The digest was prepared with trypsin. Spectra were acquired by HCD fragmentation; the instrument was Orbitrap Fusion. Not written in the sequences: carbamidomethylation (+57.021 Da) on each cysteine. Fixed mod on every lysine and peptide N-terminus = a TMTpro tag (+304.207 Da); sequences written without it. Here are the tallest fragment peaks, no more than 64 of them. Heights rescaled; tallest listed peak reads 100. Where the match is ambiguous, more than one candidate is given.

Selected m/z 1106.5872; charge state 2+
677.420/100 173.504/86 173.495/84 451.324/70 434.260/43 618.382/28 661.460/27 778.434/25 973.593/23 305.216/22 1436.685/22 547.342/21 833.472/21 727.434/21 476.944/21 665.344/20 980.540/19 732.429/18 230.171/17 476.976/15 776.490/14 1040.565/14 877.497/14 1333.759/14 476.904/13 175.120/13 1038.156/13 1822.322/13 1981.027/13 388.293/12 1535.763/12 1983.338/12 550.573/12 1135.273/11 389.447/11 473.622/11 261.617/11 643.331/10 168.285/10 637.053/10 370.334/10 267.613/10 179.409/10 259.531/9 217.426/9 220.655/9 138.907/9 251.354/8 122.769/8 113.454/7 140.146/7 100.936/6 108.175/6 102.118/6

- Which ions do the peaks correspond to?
  305.216 = tag ion, 434.260 = b1, 451.324 = y1, 547.342 = b2, 618.382 = b3, 677.420 = y3, 732.429 = b5, 776.490 = y4, 833.472 = b6, 980.540 = b7, 1436.685 = b11, 1535.763 = b12

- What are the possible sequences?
  1. ELAGGTFPEDDVPEK	99%
Further peaks fit a co-eluting peptide: SSGEIVYCGQVFEK, 2+, precursor 1106.09. Ions: 665.344 = b4, 727.434 = y3, 778.434 = b5, 877.497 = b6, 1040.565 = b7